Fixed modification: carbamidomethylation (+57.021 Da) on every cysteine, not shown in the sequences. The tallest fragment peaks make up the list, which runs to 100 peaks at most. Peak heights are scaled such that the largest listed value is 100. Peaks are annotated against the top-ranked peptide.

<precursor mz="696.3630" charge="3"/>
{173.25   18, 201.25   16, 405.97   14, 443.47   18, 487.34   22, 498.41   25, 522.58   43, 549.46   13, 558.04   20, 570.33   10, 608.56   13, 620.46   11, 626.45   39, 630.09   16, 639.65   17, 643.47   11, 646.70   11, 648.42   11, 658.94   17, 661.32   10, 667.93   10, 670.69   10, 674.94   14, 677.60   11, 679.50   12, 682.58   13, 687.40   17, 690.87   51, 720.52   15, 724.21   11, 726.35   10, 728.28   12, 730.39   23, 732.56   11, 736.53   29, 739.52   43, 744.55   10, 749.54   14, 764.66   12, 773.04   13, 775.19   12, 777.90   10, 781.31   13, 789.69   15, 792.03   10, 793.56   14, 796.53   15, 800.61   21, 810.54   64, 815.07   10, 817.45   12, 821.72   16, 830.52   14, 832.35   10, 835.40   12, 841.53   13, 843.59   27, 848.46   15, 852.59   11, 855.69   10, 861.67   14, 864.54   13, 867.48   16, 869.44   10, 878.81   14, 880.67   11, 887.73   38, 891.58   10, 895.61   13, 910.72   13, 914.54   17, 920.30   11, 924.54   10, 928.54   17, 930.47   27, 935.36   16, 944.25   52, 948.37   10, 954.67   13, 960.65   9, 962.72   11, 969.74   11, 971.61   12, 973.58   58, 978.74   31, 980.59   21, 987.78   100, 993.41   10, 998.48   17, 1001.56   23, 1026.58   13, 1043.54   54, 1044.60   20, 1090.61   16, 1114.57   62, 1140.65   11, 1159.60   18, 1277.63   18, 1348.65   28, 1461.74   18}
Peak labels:
498.41 → y4
626.45 → y5
739.52 → y6
810.54 → y7
405.97 → y7^2
973.58 → y8
487.34 → y8^2
1159.60 → y10
887.73 → y15^2
944.25 → y16^2
987.78 → y17^2
201.25 → b2
928.54 → b8
1043.54 → b9
522.58 → b9^2
1114.57 → b10
558.04 → b10^2
1277.63 → b11
639.65 → b11^2
1348.65 → b12
674.94 → b12^2
1461.74 → b13
978.74 → y17-18^2
173.25 → a2
1026.58 → y9-18 or b9-17
Hits: {"LSISRENQDAYAIKSYTK": "near certain"}
PTMs: none | Precursor error: -1.1 ppm | Matched intensity: 44% | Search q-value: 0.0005 | Stretches of unproven order: S4-Q8, S15-K18

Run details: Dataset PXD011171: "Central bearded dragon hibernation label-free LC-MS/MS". The biological source of the sample is Pogona vitticeps. Digestion protease: trypsin. Acquisition instrument: Orbitrap Fusion Lumos. MS2 resolution: low (0.5 m/z tolerance).